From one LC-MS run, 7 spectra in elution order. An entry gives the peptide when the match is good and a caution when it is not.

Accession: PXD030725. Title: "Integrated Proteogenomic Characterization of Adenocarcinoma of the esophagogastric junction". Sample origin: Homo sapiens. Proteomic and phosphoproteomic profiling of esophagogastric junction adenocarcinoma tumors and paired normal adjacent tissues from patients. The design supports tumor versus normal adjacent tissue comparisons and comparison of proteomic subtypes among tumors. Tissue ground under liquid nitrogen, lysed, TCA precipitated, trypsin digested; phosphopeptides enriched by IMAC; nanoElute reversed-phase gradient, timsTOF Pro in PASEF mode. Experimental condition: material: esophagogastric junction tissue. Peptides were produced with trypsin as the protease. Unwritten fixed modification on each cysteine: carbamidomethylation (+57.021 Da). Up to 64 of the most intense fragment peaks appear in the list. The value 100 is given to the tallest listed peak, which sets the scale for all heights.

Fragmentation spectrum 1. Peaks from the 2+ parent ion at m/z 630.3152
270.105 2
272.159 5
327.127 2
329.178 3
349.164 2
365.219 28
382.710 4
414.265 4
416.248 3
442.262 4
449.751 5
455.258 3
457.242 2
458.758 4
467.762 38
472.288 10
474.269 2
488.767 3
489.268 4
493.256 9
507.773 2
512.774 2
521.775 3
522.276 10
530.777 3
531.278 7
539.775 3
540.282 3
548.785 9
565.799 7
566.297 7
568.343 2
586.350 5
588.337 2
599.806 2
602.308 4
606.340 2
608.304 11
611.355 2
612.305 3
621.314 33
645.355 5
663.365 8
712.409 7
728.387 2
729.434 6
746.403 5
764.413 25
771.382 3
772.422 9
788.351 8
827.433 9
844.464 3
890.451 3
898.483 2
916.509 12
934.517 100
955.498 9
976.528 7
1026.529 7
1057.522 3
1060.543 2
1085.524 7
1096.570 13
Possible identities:
1) ESAGADTRPTVR - firm
Share of listed intensity explained: 32% | Taxon: Homo sapiens
Labelled peaks:
270.105 2 b3-18
272.159 5 ?
327.127 2 b4-18
329.178 3 ?
349.164 2 ?
365.219 28 y6(2+)
382.710 4 ?
414.265 4 ?
416.248 3 ?
442.262 4 ?
449.751 5 ?
455.258 3 y4-17
457.242 2 ?
458.758 4 ?
467.762 38 ?
472.288 10 y4
474.269 2 ?
488.767 3 ?
489.268 4 ?
493.256 9 ?
507.773 2 ?
512.774 2 ?
521.775 3 ?
522.276 10 y10(2+)
530.777 3 ?
531.278 7 ?
539.775 3 ?
540.282 3 ?
548.785 9 ?
565.799 7 y11(2+)
566.297 7 y11(2+) M+1
568.343 2 ?
586.350 5 ?
588.337 2 ?
599.806 2 ?
602.308 4 ?
606.340 2 ?
608.304 11 ?
611.355 2 y5-17
612.305 3 ?
621.314 33 parent-18(2+)
645.355 5 ?
663.365 8 ?
712.409 7 y6-17
728.387 2 ?
729.434 6 y6
746.403 5 ?
764.413 25 ?
771.382 3 ?
772.422 9 ?
788.351 8 b8
827.433 9 y7-17
844.464 3 y7
890.451 3 ?
898.483 2 y8-17
916.509 12 ?
934.517 100 ?
955.498 9 y9-17
976.528 7 ?
1026.529 7 y10-17
1057.522 3 a11
1060.543 2 ?
1085.524 7 b11
1096.570 13 ?

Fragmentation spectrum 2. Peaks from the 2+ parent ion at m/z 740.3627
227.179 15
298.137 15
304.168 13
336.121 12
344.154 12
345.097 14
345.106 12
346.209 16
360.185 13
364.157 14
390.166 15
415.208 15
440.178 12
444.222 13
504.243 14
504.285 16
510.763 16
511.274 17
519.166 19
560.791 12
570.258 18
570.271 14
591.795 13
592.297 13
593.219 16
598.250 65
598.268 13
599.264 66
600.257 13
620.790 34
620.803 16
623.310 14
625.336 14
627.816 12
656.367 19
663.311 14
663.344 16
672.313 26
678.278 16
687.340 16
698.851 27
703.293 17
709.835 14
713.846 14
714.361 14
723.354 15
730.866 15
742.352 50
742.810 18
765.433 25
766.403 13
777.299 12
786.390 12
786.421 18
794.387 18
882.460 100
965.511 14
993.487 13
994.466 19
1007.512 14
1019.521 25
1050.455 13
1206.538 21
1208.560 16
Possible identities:
1) [Delta:H(2)C(2)]-EAAYHPEVAPDVR - fair
Labelled peaks:
227.179 15 ?
298.137 15 b3
304.168 13 ?
336.121 12 ?
344.154 12 ?
345.097 14 ?
345.106 12 ?
346.209 16 ?
360.185 13 ?
364.157 14 ?
390.166 15 ?
415.208 15 ?
440.178 12 ?
444.222 13 ?
504.243 14 ?
504.285 16 ?
510.763 16 ?
511.274 17 ?
519.166 19 ?
560.791 12 ?
570.258 18 ?
570.271 14 ?
591.795 13 y10(2+)
592.297 13 y10(2+) M+1
593.219 16 ?
598.250 65 ?
598.268 13 b5
599.264 66 ?
600.257 13 ?
620.790 34 ?
620.803 16 ?
623.310 14 ?
625.336 14 ?
627.816 12 ?
656.367 19 y6
663.311 14 ?
663.344 16 ?
672.313 26 ?
678.278 16 ?
687.340 16 ?
698.851 27 ?
703.293 17 ?
709.835 14 ?
713.846 14 ?
714.361 14 ?
723.354 15 ?
730.866 15 ?
742.352 50 ?
742.810 18 ?
765.433 25 ?
766.403 13 ?
777.299 12 ?
786.390 12 ?
786.421 18 ?
794.387 18 ?
882.460 100 y8
965.511 14 ?
993.487 13 ?
994.466 19 b9
1007.512 14 ?
1019.521 25 y9
1050.455 13 ?
1206.538 21 b11
1208.560 16 ?

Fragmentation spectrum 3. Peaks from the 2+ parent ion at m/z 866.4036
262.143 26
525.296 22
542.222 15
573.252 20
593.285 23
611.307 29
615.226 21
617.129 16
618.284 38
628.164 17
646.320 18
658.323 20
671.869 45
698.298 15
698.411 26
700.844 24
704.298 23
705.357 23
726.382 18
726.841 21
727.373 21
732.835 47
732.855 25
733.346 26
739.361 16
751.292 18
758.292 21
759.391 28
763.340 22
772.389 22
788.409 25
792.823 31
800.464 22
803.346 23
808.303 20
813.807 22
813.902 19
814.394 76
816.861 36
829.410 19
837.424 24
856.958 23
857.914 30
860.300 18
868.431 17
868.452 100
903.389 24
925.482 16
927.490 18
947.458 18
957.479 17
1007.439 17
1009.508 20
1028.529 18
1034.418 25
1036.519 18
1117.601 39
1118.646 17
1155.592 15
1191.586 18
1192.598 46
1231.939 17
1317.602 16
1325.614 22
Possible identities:
1) KPSVSAQMQAYGQSSY - tentative
Labelled peaks:
262.143 26 ?
525.296 22 ?
542.222 15 ?
573.252 20 ?
593.285 23 ?
611.307 29 ?
615.226 21 ?
617.129 16 ?
618.284 38 ?
628.164 17 ?
646.320 18 ?
658.323 20 ?
671.869 45 ?
698.298 15 ?
698.411 26 ?
700.844 24 ?
704.298 23 y6
705.357 23 ?
726.382 18 ?
726.841 21 ?
727.373 21 ?
732.835 47 ?
732.855 25 ?
733.346 26 ?
739.361 16 ?
751.292 18 ?
758.292 21 y7-17
759.391 28 ?
763.340 22 ?
772.389 22 ?
788.409 25 ?
792.823 31 ?
800.464 22 ?
803.346 23 ?
808.303 20 ?
813.807 22 ?
813.902 19 ?
814.394 76 ?
816.861 36 ?
829.410 19 b8
837.424 24 ?
856.958 23 ?
857.914 30 ?
860.300 18 ?
868.431 17 ?
868.452 100 ?
903.389 24 y8
925.482 16 ?
927.490 18 ?
947.458 18 ?
957.479 17 b9
1007.439 17 ?
1009.508 20 ?
1028.529 18 b10
1034.418 25 y9
1036.519 18 ?
1117.601 39 ?
1118.646 17 ?
1155.592 15 ?
1191.586 18 b11
1192.598 46 ?
1231.939 17 ?
1317.602 16 ?
1325.614 22 ?

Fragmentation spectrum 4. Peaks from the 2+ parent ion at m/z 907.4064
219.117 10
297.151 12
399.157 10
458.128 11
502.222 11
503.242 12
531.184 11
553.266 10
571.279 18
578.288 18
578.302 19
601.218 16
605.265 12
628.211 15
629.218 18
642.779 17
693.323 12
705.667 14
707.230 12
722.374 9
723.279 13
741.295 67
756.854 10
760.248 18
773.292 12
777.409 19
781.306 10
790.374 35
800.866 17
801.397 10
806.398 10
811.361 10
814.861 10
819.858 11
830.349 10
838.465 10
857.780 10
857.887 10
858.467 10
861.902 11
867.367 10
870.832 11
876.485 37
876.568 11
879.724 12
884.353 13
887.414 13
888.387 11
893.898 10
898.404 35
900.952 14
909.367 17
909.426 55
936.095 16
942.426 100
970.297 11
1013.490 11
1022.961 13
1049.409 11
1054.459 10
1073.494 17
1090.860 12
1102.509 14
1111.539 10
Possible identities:
1) SGCEGHLPWPN[Deamidated]GICTK - fair
Labelled peaks:
219.117 10 ?
297.151 12 ?
399.157 10 ?
458.128 11 ?
502.222 11 ?
503.242 12 ?
531.184 11 ?
553.266 10 ?
571.279 18 ?
578.288 18 ?
578.302 19 y5
601.218 16 ?
605.265 12 ?
628.211 15 b6
629.218 18 ?
642.779 17 ?
693.323 12 y6
705.667 14 ?
707.230 12 ?
722.374 9 ?
723.279 13 b7-18
741.295 67 b7
756.854 10 ?
760.248 18 ?
773.292 12 ?
777.409 19 ?
781.306 10 ?
790.374 35 y7
800.866 17 ?
801.397 10 ?
806.398 10 ?
811.361 10 ?
814.861 10 ?
819.858 11 ?
830.349 10 ?
838.465 10 ?
857.780 10 ?
857.887 10 ?
858.467 10 ?
861.902 11 ?
867.367 10 ?
870.832 11 ?
876.485 37 ?
876.568 11 ?
879.724 12 ?
884.353 13 ?
887.414 13 ?
888.387 11 ?
893.898 10 ?
898.404 35 parent-18(2+)
900.952 14 ?
909.367 17 ?
909.426 55 ?
936.095 16 ?
942.426 100 ?
970.297 11 ?
1013.490 11 ?
1022.961 13 ?
1049.409 11 ?
1054.459 10 ?
1073.494 17 y9
1090.860 12 ?
1102.509 14 ?
1111.539 10 ?

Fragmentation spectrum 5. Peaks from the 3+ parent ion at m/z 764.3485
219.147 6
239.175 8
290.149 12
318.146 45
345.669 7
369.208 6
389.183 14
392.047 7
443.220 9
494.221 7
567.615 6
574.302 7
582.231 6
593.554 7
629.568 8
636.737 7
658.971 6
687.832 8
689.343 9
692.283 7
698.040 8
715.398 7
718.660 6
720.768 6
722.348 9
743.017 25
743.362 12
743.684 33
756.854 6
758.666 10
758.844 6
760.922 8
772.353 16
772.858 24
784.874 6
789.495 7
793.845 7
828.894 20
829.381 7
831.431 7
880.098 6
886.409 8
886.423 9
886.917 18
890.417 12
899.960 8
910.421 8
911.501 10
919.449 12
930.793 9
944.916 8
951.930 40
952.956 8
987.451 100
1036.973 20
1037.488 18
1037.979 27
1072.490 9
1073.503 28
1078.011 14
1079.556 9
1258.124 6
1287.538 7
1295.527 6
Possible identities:
1) M[Oxidation]AVAMDLCDRDSPFGSIHPR - good
Share of listed intensity explained: 42% | Taxon: Homo sapiens
Labelled peaks:
219.147 6 ?
239.175 8 ?
290.149 12 a3
318.146 45 b3
345.669 7 ?
369.208 6 ?
389.183 14 b4
392.047 7 ?
443.220 9 ?
494.221 7 ?
567.615 6 ?
574.302 7 ?
582.231 6 ?
593.554 7 ?
629.568 8 ?
636.737 7 ?
658.971 6 ?
687.832 8 ?
689.343 9 ?
692.283 7 ?
698.040 8 ?
715.398 7 ?
718.660 6 ?
720.768 6 ?
722.348 9 ?
743.017 25 parent-64(3+)
743.362 12 ?
743.684 33 ?
756.854 6 ?
758.666 10 parent-17(3+)
758.844 6 ?
760.922 8 ?
772.353 16 y13(2+)
772.858 24 y13(2+) M+1
784.874 6 ?
789.495 7 ?
793.845 7 ?
828.894 20 y14(2+)
829.381 7 ?
831.431 7 ?
880.098 6 ?
886.409 8 y15(2+)
886.423 9 ?
886.917 18 ?
890.417 12 ?
899.960 8 ?
910.421 8 ?
911.501 10 ?
919.449 12 ?
930.793 9 ?
944.916 8 ?
951.930 40 y16(2+)
952.956 8 ?
987.451 100 y17(2+)
1036.973 20 y18(2+)
1037.488 18 ?
1037.979 27 ?
1072.490 9 y19(2+)
1073.503 28 ?
1078.011 14 ?
1079.556 9 ?
1258.124 6 ?
1287.538 7 ?
1295.527 6 ?

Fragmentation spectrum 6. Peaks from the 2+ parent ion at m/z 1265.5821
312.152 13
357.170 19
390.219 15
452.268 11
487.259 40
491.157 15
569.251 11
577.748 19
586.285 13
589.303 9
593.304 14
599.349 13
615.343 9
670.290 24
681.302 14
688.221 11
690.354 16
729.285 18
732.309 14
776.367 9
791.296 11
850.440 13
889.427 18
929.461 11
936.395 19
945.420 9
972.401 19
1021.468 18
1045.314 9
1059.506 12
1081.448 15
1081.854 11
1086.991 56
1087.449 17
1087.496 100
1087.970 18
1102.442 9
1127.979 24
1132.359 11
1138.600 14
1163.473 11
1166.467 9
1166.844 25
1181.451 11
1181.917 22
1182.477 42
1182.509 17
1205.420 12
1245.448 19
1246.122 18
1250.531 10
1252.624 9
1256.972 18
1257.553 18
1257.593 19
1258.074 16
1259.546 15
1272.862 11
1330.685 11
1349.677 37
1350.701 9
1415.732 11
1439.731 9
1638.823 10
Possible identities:
1) DQLPDCYSTTPGGTLYATTPGGTR with an M+1 precursor - tentative
Labelled peaks:
312.152 13 ?
357.170 19 b3
390.219 15 ?
452.268 11 ?
487.259 40 y5
491.157 15 ?
569.251 11 b5
577.748 19 ?
586.285 13 ?
589.303 9 ?
593.304 14 ?
599.349 13 ?
615.343 9 ?
670.290 24 ?
681.302 14 ?
688.221 11 ?
690.354 16 ?
729.285 18 b6
732.309 14 ?
776.367 9 ?
791.296 11 ?
850.440 13 ?
889.427 18 ?
929.461 11 ?
936.395 19 ?
945.420 9 ?
972.401 19 ?
1021.468 18 ?
1045.314 9 ?
1059.506 12 ?
1081.448 15 ?
1081.854 11 ?
1086.991 56 y21(2+)
1087.449 17 ?
1087.496 100 y21(2+) M+1
1087.970 18 ?
1102.442 9 ?
1127.979 24 ?
1132.359 11 ?
1138.600 14 ?
1163.473 11 b10-18
1166.467 9 ?
1166.844 25 ?
1181.451 11 b10
1181.917 22 ?
1182.477 42 ?
1182.509 17 ?
1205.420 12 ?
1245.448 19 ?
1246.122 18 ?
1250.531 10 ?
1252.624 9 ?
1256.972 18 ?
1257.553 18 ?
1257.593 19 ?
1258.074 16 ?
1259.546 15 ?
1272.862 11 ?
1330.685 11 y14-18
1349.677 37 ?
1350.701 9 ?
1415.732 11 ?
1439.731 9 ?
1638.823 10 ?

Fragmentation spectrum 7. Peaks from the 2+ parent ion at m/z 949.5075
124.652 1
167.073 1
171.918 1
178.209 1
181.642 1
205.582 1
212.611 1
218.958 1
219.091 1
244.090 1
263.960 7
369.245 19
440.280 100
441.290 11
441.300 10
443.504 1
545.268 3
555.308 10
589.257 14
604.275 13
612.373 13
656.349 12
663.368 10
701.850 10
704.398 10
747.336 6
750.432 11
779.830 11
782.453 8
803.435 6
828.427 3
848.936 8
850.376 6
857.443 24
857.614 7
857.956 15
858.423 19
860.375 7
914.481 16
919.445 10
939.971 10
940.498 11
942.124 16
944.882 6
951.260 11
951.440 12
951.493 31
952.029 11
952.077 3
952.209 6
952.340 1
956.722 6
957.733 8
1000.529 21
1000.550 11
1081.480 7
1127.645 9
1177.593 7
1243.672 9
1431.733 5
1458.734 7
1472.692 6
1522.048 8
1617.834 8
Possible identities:
1) ALPVSGMDKPVFTDPPVK - tentative
Labelled peaks:
124.652 1 ?
167.073 1 ?
171.918 1 ?
178.209 1 ?
181.642 1 ?
205.582 1 ?
212.611 1 ?
218.958 1 ?
219.091 1 ?
244.090 1 ?
263.960 7 ?
369.245 19 ?
440.280 100 y4
441.290 11 ?
441.300 10 ?
443.504 1 ?
545.268 3 ?
555.308 10 y5
589.257 14 ?
604.275 13 ?
612.373 13 ?
656.349 12 b7
663.368 10 ?
701.850 10 ?
704.398 10 ?
747.336 6 ?
750.432 11 ?
779.830 11 ?
782.453 8 ?
803.435 6 y7
828.427 3 ?
848.936 8 y16-17(2+)
850.376 6 ?
857.443 24 y16(2+)
857.614 7 ?
857.956 15 ?
858.423 19 ?
860.375 7 ?
914.481 16 ?
919.445 10 ?
939.971 10 ?
940.498 11 parent-18(2+)
942.124 16 ?
944.882 6 ?
951.260 11 ?
951.440 12 ?
951.493 31 ?
952.029 11 ?
952.077 3 ?
952.209 6 ?
952.340 1 ?
956.722 6 ?
957.733 8 ?
1000.529 21 ?
1000.550 11 ?
1081.480 7 ?
1127.645 9 y10
1177.593 7 ?
1243.672 9 ?
1431.733 5 ?
1458.734 7 b14
1472.692 6 ?
1522.048 8 ?
1617.834 8 ?